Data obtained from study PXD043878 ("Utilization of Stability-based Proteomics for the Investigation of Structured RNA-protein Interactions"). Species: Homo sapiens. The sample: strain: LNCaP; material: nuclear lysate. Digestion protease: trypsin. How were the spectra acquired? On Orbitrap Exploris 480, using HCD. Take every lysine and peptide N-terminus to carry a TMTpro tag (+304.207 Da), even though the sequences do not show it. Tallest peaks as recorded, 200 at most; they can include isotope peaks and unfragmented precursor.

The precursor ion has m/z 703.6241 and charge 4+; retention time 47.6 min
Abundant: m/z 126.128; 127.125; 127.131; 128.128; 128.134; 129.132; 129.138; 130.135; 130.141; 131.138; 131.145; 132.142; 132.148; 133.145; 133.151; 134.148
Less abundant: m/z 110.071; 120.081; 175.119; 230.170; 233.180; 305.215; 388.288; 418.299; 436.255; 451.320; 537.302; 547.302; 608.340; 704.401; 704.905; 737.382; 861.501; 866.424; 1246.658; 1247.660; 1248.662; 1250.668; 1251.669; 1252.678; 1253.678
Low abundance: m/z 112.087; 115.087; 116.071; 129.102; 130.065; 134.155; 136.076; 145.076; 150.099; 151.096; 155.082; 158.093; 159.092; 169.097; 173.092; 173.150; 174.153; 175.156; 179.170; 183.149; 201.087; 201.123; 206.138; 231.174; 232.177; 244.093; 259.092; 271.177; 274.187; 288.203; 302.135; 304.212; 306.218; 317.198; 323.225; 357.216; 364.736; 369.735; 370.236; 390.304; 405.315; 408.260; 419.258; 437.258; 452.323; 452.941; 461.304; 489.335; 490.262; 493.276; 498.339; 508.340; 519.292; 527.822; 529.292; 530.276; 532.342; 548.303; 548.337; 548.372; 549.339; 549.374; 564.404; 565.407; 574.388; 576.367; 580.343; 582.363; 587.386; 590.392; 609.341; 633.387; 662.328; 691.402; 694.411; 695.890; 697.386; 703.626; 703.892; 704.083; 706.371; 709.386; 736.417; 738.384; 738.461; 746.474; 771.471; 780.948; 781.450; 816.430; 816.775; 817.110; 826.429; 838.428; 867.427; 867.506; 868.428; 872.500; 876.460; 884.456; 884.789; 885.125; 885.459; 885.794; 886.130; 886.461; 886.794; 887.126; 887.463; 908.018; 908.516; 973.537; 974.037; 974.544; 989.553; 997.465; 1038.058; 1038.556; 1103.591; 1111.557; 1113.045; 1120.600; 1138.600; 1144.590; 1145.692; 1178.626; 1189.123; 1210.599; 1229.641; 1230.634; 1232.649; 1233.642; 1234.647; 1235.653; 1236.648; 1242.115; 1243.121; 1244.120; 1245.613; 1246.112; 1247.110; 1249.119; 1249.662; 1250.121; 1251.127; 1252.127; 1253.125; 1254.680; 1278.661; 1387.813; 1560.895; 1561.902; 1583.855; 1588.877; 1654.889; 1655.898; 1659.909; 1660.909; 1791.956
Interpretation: MTAEEMASDELKEMRK
Confidence: very strong
Modifications: only the fixed ones
Calculated monoisotopic mass: 2810.4798 Da
Intensity explained: 76%
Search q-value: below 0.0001
Protein match: Transcription elongation factor A protein 1 (TCEA1, P23193)
Protein's organism: Homo sapiens
Residues the ladder does not order: S8-D9, E10-K12
Assignments: 451.320 [y1], 304.212 [y2^2], 738.461 [y3], 369.735 [y3^2], 867.506 [y4], 771.471 [y7^2], 872.500 [y9^2], 908.018 [y10^2], 973.537 [y11^2], 1038.058 [y12^2], 436.255 [b1], 537.302 [b2], 608.340 [b3], 737.382 [b4], 866.424 [b5], 997.465 [b6], 590.392 [y2-NH3], 519.292 [b2-H2O], 408.260 [a1], 580.343 [a3], 709.386 [a4], 838.428 [a5], 703.626 [precursor^4], 112.087 [immonium R-NH3], 305.215 [cleaved tag], 126.128 [reporter], 127.125 [reporter], 127.131 [reporter], 128.128 [reporter], 128.134 [reporter], 129.132 [reporter], 129.138 [reporter], 130.135 [reporter], 130.141 [reporter], 131.138 [reporter], 131.145 [reporter], 132.142 [reporter], 132.148 [reporter], 133.145 [reporter], 133.151 [reporter], 134.148 [reporter], 134.155 [reporter], 306.218 [cleaved tag isotope], 370.236 [y3^2 isotope], 437.258 [b1 isotope], 452.323 [y1 isotope], 609.341 [b3 isotope], 738.384 [b4 isotope], 867.427 [b5 isotope], 868.428 [b5 2nd isotope], 908.516 [y10^2 isotope], 974.037 [y11^2 isotope], 974.544 [y11^2 2nd isotope], 1038.556 [y12^2 isotope]